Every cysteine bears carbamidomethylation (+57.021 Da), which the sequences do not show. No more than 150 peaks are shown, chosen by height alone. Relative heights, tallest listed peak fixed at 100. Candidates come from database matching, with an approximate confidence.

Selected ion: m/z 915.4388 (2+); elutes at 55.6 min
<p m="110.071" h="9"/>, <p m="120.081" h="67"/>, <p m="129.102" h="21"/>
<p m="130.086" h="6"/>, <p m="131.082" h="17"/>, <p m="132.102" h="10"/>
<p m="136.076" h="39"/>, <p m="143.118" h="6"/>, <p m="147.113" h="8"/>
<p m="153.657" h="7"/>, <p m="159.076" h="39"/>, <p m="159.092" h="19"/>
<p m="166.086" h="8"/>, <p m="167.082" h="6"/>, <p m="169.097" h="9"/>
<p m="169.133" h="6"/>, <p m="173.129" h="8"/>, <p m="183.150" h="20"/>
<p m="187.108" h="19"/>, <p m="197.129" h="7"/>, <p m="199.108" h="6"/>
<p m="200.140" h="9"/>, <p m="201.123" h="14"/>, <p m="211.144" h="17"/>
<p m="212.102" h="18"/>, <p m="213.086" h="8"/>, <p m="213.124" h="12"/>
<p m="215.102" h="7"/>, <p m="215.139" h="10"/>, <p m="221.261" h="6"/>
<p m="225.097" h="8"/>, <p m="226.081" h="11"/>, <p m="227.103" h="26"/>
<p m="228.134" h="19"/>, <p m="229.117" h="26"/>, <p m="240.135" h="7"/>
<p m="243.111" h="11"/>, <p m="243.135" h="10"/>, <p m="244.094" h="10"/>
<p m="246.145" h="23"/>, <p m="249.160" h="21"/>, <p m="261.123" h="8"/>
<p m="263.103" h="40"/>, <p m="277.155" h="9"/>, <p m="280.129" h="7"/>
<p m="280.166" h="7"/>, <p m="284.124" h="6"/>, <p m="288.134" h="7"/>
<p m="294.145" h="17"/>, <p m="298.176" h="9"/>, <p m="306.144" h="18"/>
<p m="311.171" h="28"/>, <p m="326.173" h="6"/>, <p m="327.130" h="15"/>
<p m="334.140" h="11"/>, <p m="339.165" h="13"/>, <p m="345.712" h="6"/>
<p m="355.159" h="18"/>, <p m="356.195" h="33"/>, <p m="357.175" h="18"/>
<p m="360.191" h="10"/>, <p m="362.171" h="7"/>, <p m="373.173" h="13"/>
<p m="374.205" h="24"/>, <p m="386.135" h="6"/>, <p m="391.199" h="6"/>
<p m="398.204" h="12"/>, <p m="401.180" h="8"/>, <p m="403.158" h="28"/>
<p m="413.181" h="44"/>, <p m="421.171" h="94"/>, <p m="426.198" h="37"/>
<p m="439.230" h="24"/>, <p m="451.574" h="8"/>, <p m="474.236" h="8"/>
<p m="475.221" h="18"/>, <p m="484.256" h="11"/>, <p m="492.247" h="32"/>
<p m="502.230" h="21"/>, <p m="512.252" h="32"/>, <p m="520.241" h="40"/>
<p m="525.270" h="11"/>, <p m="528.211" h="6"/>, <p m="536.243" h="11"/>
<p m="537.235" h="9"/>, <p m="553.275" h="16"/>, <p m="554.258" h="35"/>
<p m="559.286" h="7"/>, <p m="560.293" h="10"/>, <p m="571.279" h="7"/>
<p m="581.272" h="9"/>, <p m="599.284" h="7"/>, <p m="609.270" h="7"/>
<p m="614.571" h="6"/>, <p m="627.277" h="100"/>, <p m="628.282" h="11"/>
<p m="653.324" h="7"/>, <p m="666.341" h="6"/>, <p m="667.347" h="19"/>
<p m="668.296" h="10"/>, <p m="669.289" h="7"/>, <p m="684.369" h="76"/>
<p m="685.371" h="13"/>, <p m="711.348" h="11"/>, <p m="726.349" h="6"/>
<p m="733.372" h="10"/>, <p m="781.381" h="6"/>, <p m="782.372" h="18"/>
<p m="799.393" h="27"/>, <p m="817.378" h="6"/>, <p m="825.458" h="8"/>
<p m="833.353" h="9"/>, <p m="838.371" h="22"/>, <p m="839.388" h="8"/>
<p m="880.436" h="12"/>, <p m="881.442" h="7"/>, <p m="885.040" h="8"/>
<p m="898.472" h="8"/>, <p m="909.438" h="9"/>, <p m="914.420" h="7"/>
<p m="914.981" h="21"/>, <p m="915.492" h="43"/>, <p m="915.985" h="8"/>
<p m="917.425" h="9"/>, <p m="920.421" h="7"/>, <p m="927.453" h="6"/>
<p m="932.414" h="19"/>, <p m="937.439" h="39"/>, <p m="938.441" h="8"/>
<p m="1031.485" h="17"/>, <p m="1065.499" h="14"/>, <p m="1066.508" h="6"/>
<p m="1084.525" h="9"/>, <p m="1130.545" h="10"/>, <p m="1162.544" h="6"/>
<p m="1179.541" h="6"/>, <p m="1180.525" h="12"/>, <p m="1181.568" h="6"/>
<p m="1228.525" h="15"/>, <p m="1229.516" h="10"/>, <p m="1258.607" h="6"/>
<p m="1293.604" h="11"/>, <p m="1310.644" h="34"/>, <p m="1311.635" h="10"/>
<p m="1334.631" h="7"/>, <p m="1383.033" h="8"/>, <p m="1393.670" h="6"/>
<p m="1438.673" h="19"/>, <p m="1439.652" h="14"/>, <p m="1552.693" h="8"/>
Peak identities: 132.102 [y1], 246.145 [y2], 374.205 [y3], 684.369 [y6], 799.393 [y7], 898.472 [y8], 1310.644 [y11], 159.076 [b2], 306.144 [b3], 421.171 [b4], 520.241 [b5], 932.414 [b8], 1031.485 [b9], 228.134 [y2-H2O], 229.117 [y2-NH3], 356.195 [y3-H2O], 357.175 [y3-NH3], 667.347 [y6-NH3], 781.381 [y7-H2O], 782.372 [y7-NH3], 1293.604 [y11-NH3], 288.134 [b3-H2O], 403.158 [b4-H2O], 502.230 [b5-H2O], 599.284 [b6-H2O], 1438.673 [b13-H2O], 1439.652 [b13-NH3], 131.082 [a2], 492.247 [a5], 311.171 [int(PNV)], 326.173 [int(VPE)], 327.130 [int(DPN)], 334.140 [int(AFD)], 362.171 [int(FDV)], 401.180 [int(WVD)], 413.181 [int(PEW)], 426.198 [int(VDPN)], 439.230 [int(PNVQ)], 512.252 [int(VPEW)], 553.275 [int(PNVQN)], 627.277 [int(PEWVD)], 120.081 [imm F], 159.092 [imm W], 628.282 [int(PEWVD) isotope], 685.371 [y6 isotope]
Best candidate: SAFDVPEWVDPNVQNL (prob. 99%)
Mods: none
Calculated monoisotopic mass: 1828.8632 Da
Cleavages seen: 10 of 15
Protein match: Multifunctional protein URA2 (URA2, P07259)
Species: Saccharomyces cerevisiae
Neutral mass: 1828.863 Da
Specificity: one end was not made by the enzyme

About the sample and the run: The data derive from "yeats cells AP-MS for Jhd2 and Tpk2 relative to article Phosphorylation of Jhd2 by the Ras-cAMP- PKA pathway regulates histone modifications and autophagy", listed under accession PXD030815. The biological material was derived from Saccharomyces cerevisiae. The digesting enzyme was trypsin. Acquired on Q Exactive HF with HCD.